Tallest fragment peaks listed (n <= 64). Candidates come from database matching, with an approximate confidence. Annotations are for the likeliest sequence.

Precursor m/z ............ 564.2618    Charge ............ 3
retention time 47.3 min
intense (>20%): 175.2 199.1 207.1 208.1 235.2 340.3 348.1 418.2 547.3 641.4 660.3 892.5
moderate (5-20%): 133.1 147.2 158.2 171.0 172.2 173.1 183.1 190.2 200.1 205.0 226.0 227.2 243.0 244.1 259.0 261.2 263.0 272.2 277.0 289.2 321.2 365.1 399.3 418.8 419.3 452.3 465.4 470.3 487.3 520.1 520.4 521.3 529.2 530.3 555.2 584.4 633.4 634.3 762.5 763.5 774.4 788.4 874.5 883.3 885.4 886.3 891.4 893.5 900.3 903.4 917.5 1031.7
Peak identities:
- 547.3: y4
- 641.4: b6
- 418.2: y3
- 660.3: y5
- 175.2: y1
- 774.4: y6
- 584.4: b5
- 289.2: y2
- 399.3: b3
- 470.3: b4
- 788.4: b7
- 903.4: y7
- 917.5: b8
- 158.2: y1-NH3
- 885.4: y7-H2O
- 272.2: y2-NH3
- 321.2: b6 2+
Possible peptides:
1. RLEANGM[Oxidation]ENIEENR | 0.99
PTMs: oxidation on M7
Chemical formula: C66H111N23O27S
Calculated mass: 1689.7740 Da
Precursor mass error: -6.2 ppm
Explained intensity: 32%
Bonds covered: 11 of 13
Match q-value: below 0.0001
Protein match: Fructose-bisphosphate aldolase (AB1Y20_009812, A0AB34K5M0)
Residues: 74-87
Stretches of unproven order: R1-E3

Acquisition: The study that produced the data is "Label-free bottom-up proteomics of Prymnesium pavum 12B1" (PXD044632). Sample: Prymnesium parvum. Sample conditions: strain: 12B1; material: lyophilized cell pellet; extract: tryptic peptides (urea/SDS lysate). The protease used was trypsin. Spectra were acquired by HCD fragmentation; the instrument was Orbitrap Fusion. Fragment masses are of low resolution, good to about 0.5 m/z.